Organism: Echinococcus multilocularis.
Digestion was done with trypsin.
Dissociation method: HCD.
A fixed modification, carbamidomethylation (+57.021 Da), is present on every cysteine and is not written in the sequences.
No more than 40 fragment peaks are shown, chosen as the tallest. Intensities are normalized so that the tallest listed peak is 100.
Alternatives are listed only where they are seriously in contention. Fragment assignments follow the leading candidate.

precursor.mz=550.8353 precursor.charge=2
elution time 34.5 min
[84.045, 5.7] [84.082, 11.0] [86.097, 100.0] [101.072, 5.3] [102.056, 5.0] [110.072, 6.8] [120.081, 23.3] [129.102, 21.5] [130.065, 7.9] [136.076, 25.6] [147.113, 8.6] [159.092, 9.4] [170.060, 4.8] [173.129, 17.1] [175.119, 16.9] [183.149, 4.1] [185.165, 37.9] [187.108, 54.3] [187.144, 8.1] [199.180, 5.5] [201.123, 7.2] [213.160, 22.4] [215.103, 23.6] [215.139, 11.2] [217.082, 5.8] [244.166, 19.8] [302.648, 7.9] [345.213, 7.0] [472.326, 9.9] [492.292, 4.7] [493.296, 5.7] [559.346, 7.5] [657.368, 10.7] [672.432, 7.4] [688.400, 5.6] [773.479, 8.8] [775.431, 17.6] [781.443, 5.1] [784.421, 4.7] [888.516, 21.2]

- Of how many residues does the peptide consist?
  10 residues long.

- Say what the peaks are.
  y1 at 175.119, y4 at 472.326, y6 at 688.400, y7 at 775.431, y8 at 888.516, b2 at 213.160, a2 at 185.165, imm L/I at 86.097

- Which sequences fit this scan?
  VLLSTDILAR
Posterior probability: 0.99
Lower-ranked matches: none close

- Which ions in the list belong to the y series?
  y1, y4, y6, y7 and y8.